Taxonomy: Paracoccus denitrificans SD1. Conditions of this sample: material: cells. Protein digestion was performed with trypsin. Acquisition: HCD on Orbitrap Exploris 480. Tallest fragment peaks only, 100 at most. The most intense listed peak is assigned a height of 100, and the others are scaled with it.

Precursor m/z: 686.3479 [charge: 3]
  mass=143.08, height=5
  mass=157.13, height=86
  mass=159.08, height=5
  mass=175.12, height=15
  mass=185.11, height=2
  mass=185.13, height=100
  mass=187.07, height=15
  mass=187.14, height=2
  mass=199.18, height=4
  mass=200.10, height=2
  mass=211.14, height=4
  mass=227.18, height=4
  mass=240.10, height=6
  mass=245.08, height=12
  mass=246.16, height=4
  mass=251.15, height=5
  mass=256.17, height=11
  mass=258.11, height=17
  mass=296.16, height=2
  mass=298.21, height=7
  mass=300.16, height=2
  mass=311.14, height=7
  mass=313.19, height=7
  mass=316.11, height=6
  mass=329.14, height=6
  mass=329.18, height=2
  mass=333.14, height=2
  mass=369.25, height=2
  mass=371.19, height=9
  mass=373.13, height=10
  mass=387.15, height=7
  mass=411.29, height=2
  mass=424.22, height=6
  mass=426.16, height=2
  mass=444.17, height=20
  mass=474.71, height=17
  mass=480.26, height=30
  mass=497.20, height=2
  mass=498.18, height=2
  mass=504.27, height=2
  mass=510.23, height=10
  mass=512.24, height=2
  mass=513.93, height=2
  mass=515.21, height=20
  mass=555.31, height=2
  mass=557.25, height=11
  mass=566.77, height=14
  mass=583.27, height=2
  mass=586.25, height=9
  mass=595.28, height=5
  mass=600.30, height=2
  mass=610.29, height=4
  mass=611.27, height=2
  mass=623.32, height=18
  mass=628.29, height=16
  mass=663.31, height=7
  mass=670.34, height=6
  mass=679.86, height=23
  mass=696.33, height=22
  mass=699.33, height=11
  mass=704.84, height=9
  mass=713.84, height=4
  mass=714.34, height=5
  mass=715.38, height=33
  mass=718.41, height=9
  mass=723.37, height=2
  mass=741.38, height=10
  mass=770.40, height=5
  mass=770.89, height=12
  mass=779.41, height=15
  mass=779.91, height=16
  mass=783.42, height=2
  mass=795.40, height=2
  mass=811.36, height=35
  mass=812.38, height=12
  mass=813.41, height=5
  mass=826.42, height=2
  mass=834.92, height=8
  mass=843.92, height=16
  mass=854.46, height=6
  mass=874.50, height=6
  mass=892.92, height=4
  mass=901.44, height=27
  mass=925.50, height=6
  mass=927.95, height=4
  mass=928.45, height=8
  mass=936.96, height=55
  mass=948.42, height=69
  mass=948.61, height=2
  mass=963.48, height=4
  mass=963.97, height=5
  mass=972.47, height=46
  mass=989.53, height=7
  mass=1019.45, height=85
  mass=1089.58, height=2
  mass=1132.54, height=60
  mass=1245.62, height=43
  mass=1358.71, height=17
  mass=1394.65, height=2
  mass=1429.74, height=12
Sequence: IAADEQALLLAHDTDAYAR [0.99]
Calculated mass: 2056.0225 Da; Matched intensity: 86%; Backbone bonds with an ion: 17 of 18; Protein's organism: Paracoccus denitrificans; Neutral mass: 2056.022 Da
Identified fragments:
| m/z | ion |
|---|---|
| 143.08 | int AA |
| 157.13 | a2 |
| 159.08 | int AD-CO |
| 175.12 | y1 |
| 185.13 | b2 |
| 187.07 | int AD |
| 199.18 | int LL-CO |
| 200.10 | int QA |
| 227.18 | int LL |
| 240.10 | int EQ-H2O |
| 245.08 | int DE |
| 246.16 | y2 |
| 256.17 | b3 |
| 258.11 | int EQ |
| 298.21 | int ALL |
| 311.14 | int EQA-H2O |
| 313.19 | int QAL |
| 316.11 | int ADE |
| 329.14 | int EQA |
| 371.19 | b4 |
| 373.13 | int DEQ |
| 387.15 | int AADE |
| 411.29 | int ALLL |
| 444.17 | int ADEQ |
| 474.71 | y8^2 |
| 480.26 | y4 |
| 510.23 | y9^2 |
| 566.77 | y10^2 |
| 595.28 | y5 |
| 600.30 | a6 |
| 610.29 | b6-H2O |
| 611.27 | b6-NH3 |
| 623.32 | y11^2 |
| 628.29 | b6 |
| 679.86 | y12^2 |
| 696.33 | y6 |
| 699.33 | b7 |
| 715.38 | y13^2 |
| 723.37 | b14-NH3^2 |
| 770.40 | y14-H2O^2 |
| 770.89 | y14-NH3^2 |
| 779.41 | y14^2 |
| 779.91 | y14^2+i |
| 811.36 | y7 |
| 834.92 | y15-H2O^2 |
| 843.92 | y15^2 |
| 892.92 | y16-NH3^2 |
| 901.44 | y16^2 |
| 925.50 | b9 |
| 927.95 | y17-H2O^2 |
| 928.45 | y17-NH3^2 |
| 936.96 | y17^2 |
| 948.42 | y8 |
| 963.97 | y18-NH3^2 |
| 972.47 | y18^2 |
| 1019.45 | y9 |
| 1132.54 | y10 |
| 1245.62 | y11 |
| 1358.71 | y12 |
| 1429.74 | y13 |